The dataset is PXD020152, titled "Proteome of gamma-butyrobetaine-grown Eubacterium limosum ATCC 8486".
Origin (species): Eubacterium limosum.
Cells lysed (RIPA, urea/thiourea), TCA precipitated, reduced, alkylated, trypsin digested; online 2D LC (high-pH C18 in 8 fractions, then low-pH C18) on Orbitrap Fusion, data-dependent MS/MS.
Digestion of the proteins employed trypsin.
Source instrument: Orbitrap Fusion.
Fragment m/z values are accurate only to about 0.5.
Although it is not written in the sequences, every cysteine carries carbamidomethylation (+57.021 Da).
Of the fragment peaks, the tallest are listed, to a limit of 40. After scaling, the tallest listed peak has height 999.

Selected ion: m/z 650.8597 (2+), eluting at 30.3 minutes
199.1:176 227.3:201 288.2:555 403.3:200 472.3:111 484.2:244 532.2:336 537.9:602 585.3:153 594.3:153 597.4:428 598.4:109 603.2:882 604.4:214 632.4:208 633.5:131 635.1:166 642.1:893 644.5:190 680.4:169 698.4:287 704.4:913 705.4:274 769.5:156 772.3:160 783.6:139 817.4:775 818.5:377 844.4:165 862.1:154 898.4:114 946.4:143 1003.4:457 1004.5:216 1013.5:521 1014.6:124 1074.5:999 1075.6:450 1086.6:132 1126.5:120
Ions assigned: y2 288.2, y3 403.3, y4 532.2, y5 603.2, y6 704.4, y7 817.4, y8 946.4, y9 1003.4, y10 1074.5, y10++ 537.9, y11++ 594.3, b2 227.3, b5 484.2, b6 597.4, b7 698.4, b8 769.5, b9 898.4, b10 1013.5, b11 1126.5, b7-H2O 680.4, a2 199.1, y5-H2O or y11-H2O++ 585.3, precursor-H2O++ 642.1, b6 M+1 598.4, y5 M+1 604.4, y6 M+1 705.4, y7 M+1 818.5, y9 M+1 1004.5, b10 M+1 1014.6, y10 M+1 1075.6
Call: LLAGELTAEDLR
P(correct): 99%
Other candidates: -
Mods: none | Chemical formula: C56H97N15O20 | Calculated mass: 1299.7034 Da | Error: +1.1 ppm | Intensity explained: 88% | Bond coverage: 11 of 11 | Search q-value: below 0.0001 | From protein: Diol dehydratase small subunit (pduE, A0AAC9QT38) | Protein's organism: Eubacterium limosum | Observed mass: 1299.705 Da